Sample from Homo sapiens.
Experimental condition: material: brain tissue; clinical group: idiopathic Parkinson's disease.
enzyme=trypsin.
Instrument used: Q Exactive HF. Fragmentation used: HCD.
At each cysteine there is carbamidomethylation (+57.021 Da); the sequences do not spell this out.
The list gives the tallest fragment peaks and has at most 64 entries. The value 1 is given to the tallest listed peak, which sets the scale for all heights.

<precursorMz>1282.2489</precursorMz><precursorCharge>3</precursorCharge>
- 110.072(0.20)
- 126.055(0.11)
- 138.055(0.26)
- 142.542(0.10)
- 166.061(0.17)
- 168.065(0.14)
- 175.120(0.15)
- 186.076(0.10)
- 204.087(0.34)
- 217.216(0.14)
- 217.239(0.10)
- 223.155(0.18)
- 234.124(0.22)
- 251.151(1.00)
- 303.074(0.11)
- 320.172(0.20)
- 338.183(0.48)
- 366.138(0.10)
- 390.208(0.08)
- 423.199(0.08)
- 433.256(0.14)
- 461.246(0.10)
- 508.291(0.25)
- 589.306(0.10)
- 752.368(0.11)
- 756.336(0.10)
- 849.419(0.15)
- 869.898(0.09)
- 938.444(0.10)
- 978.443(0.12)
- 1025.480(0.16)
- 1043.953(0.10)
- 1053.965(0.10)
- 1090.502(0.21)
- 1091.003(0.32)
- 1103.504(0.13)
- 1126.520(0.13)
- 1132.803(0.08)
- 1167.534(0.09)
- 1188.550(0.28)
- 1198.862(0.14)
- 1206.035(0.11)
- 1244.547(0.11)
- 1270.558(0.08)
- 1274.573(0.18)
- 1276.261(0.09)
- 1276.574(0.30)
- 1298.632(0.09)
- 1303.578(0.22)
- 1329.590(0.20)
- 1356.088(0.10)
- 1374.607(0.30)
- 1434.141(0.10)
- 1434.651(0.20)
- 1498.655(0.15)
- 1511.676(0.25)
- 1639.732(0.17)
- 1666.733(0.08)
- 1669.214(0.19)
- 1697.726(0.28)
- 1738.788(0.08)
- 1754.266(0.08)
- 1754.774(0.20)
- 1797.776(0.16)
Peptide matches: {"LHSLGPEDEGVYHCAPSAWVQHADYSWYQAGSAR": "99%"}
Modifications: only the fixed ones
Calculated monoisotopic mass: 3843.7125 Da
Share of listed intensity explained: 75%
Bonds covered: 24 of 33
Protein: Immunoglobulin superfamily member 8 (IGSF8, Q969P0)
Protein positions: 531-564
Residues the ladder does not order: P6-D8, G10-V11, C14-A15, P16-W19, G31-A33
Explained peaks: 175.12 y1, 390.21 y4, 461.25 y5, 589.31 y6, 752.37 y7, 938.44 y8, 1025.48 y9, 1188.55 y10, 1303.58 y11, 1374.61 y12, 1511.68 y13, 756.34 y13++, 1639.73 y14, 1738.79 y15, 869.90 y15++, 1090.50 y19++, 1206.04 y21++, 1274.57 y22++, 1356.09 y23++, 1434.14 y25++, 1498.66 y26++, 1669.21 y29++, 1697.73 y30++, 1754.27 y31++, 1797.78 y32++, 1198.86 y32+++, 1244.55 y33+++, 251.15 b2, 338.18 b3, 508.29 b5, 849.42 b8, 978.44 b9, 1434.65 b13, 1053.97 b19++, 1103.50 b20++, 1167.53 b21++, 320.17 b3-H2O, 433.26 b4-H2O, 223.16 a2, 1276.26 precursor-H2O+++, 1276.57 precursor-NH3+++, 110.07 imm. H, 1091.00 y19++ iso1, 1754.77 y31++ iso1